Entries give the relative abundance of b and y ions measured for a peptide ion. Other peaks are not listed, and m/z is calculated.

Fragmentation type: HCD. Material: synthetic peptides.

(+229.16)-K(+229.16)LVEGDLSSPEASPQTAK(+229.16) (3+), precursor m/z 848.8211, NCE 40
1. (350.760,5%) "b2++"
2. (376.276,24%) "y1"
3. (387.240,10%) "y5++"
4. (400.294,8%) "b3++"
5. (447.313,25%) "y2"
6. (464.815,11%) "b4++"
7. (493.326,6%) "b5++"
8. (548.361,42%) "y3"
9. (550.839,100%) "b6++"
10. (587.428,14%) "b1"
11. (607.381,21%) "b7++"
12. (650.897,28%) "b8++"
13. (676.419,17%) "y4"
14. (694.414,16%) "b9++"
15. (700.512,9%) "b2"
16. (773.472,72%) "y5"
17. (799.581,8%) "b3"
18. (807.461,13%) "b11++"
19. (860.504,21%) "y6"
20. (928.623,11%) "b4"
21. (931.541,11%) "y7"
22. (1060.584,7%) "y8"
23. (1100.672,31%) "b6"
24. (1157.636,11%) "y9"
25. (1213.756,8%) "b7"
26. (1244.668,4%) "y10"
27. (1300.788,9%) "b8"
28. (1387.820,7%) "b9"

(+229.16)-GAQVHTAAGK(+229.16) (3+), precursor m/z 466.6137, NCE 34
1. (358.229,7%) "b2"
2. (361.711,69%) "b5++"
3. (376.276,11%) "y1"
4. (407.243,11%) "y6++"
5. (412.235,64%) "b6++"
6. (433.297,50%) "y2"
7. (447.753,22%) "b7++"
8. (483.272,15%) "b8++"
9. (486.287,49%) "b3"
10. (504.334,74%) "y3"
11. (575.371,82%) "y4"
12. (585.356,100%) "b4"
13. (676.419,66%) "y5"
14. (722.415,8%) "b5"

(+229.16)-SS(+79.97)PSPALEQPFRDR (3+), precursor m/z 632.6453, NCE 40
1. (175.119,100%) "y1"
2. (290.146,8%) "y2"
3. (317.202,16%) "b1"
4. (345.688,9%) "y5++"
5. (409.717,16%) "y6++"
6. (474.238,3%) "y7++"
7. (484.201,10%) "b2"
8. (530.780,5%) "y8++"
9. (566.299,3%) "y9++"
10. (614.825,22%) "y10++"
11. (658.341,8%) "y11++"
12. (690.368,10%) "y5"
13. (706.868,34%) "y12++"
14. (803.895,6%) "b12++"
15. (818.427,6%) "y6"
16. (836.375,6%) "b6"
17. (947.469,5%) "y7"

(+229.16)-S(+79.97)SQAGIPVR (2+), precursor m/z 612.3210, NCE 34
1. (175.119,100%) "y1"
2. (274.187,3%) "y2"
3. (371.240,71%) "y3"
4. (397.169,34%) "b1"
5. (484.201,2%) "b2"
6. (484.324,6%) "y4"
7. (541.346,22%) "y5"
8. (683.296,9%) "b4"
9. (740.318,17%) "b5"
10. (740.441,8%) "y7"
11. (827.473,28%) "y8"
12. (853.402,31%) "b6"
13. (1049.523,4%) "b8"

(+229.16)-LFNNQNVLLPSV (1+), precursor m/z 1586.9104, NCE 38
1. (205.118,2%) "y2"
2. (302.171,5%) "y3"
3. (343.254,42%) "b1"
4. (490.323,28%) "b2"
5. (604.366,29%) "b3"
6. (718.409,31%) "b4"
7. (846.467,41%) "b5"
8. (960.510,100%) "b6"
9. (1059.578,59%) "b7"
10. (1172.662,25%) "b8"
11. (1285.747,3%) "b9"